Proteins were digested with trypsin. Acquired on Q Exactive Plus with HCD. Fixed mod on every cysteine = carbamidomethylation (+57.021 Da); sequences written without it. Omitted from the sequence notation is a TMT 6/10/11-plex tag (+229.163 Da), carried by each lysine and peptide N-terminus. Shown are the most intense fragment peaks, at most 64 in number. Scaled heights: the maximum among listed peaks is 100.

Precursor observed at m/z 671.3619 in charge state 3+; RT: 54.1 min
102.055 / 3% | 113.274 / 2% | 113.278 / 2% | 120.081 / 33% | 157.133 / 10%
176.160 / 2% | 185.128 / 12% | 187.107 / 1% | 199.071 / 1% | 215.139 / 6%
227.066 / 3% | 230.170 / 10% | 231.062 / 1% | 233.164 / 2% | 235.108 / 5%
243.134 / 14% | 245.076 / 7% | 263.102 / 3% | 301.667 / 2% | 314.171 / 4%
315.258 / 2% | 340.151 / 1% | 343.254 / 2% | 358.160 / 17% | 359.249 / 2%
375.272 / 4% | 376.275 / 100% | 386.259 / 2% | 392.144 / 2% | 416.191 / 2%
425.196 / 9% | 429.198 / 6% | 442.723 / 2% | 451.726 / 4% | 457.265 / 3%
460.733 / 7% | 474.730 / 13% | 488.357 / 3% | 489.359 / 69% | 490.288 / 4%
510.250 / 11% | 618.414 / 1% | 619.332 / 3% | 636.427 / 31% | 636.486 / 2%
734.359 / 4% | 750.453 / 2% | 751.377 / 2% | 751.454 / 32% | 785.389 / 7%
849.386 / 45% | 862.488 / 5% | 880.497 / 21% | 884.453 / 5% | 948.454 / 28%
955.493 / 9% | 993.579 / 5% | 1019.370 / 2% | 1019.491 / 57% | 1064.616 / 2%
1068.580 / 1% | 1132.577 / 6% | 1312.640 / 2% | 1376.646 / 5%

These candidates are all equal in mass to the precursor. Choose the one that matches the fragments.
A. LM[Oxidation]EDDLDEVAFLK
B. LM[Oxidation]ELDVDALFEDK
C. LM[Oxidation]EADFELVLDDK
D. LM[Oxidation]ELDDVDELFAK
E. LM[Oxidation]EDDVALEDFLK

Final answer: E, LM[Oxidation]EDDVALEDFLK. Matched ions (b and y): 9 for A, 6 for B, 4 for C, 4 for D and 16 for E.

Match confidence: very strong
Assigned peaks: y1+ (376.275), y2+ (489.359), b7+ (1019.491), b5+ (849.386), Imm-F (120.081), y4+ (751.454), y3+ (636.427), b6+ (948.454), y5+ (880.497), internal LED (358.160), internal LE (243.134), internal AL (185.128), internal AL-CO (157.133), tag ion (230.170), b7-CH4SO+ (955.493), internal ED (245.076), b5-CH4SO+ (785.389), internal ALED (429.198), b8+ (1132.577), internal LE-CO (215.139), y6+ (993.579), b6-CH4SO+ (884.453), b10+ (1376.646), internal DF-CO (235.108), y5-H2O+ (862.488), internal ALE (314.171), b2+ (490.288), b4+ (734.359), internal ED-H2O (227.066), b3+ (619.332), Imm-E (102.055), internal DF (263.102), y7+ (1064.616), b1+ (343.254), y1-NH3+ (359.249), internal EDF (392.144), a1+ (315.258), b10-CH4SO+ (1312.640), b8-CH4SO+ (1068.580), internal DD (231.062), y3-H2O+ (618.414), internal LED-H2O (340.151)